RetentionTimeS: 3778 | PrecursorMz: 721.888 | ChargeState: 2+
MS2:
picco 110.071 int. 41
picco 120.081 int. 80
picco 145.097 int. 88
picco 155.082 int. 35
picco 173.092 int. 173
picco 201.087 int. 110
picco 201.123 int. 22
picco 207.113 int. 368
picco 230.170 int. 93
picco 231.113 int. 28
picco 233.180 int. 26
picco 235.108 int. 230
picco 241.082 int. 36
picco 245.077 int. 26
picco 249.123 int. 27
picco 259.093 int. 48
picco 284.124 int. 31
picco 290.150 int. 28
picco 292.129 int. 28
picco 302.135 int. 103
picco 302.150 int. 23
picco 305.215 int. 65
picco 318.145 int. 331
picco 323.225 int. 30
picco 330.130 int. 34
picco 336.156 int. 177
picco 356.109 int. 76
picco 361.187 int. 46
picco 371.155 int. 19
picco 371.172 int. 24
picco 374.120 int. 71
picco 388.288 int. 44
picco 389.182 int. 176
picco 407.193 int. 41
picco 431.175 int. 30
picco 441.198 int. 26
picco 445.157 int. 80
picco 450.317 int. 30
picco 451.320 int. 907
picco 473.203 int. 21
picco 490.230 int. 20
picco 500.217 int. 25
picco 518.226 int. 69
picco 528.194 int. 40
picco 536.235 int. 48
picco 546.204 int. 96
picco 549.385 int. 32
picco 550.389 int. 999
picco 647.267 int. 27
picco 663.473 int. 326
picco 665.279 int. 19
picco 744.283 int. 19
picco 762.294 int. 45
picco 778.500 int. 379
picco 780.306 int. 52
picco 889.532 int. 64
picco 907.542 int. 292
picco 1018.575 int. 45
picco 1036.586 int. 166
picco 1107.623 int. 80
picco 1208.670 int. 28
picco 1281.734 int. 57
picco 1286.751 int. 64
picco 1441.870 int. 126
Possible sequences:
  SFTAEEDIVK(tmtpro) (99%)
Mods: a TMTpro tag on K10 | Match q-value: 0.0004 | Measured neutral mass: 1441.761 Da | Order not fixed by the main ion series: S1-F2
What each peak is: immonium F 120.081, int TA-CO 145.097, int TA-H2O 155.082, int TA 173.092, int AE 201.087, a2 207.113, int FT-H2O 231.113, b2 235.108, int EE-H2O 241.082, int ED 245.077, int FT 249.123, int EE 259.093, int TAE-H2O 284.124, int TAE 302.135, whole tag 305.215, b3-H2O 318.145, int AEE 330.130, b3 336.156, int EED-H2O 356.109, int EED 374.120, b4-H2O 389.182, b4 407.193, int TAEE 431.175, int AEED 445.157, y1 451.320, b5-H2O 518.226, b5 536.235, y2 550.389, b6-H2O 647.267, y3 663.473, b6 665.279, b7-H2O 762.294, y4 778.500, b7 780.306, y5-H2O 889.532, y5 907.542, y6-H2O 1018.575, y6 1036.586, y7 1107.623, y8 1208.670

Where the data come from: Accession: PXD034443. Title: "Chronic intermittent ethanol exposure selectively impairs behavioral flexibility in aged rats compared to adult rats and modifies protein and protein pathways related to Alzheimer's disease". Sample species: Rattus norvegicus. Experimental condition: material: hippocampus; time: young adult (8 weeks old at start); tmt mix: ethanol gavage and water gavage rats; fraction: 5. The protease here was trypsin. Acquisition was done on Q Exactive HF.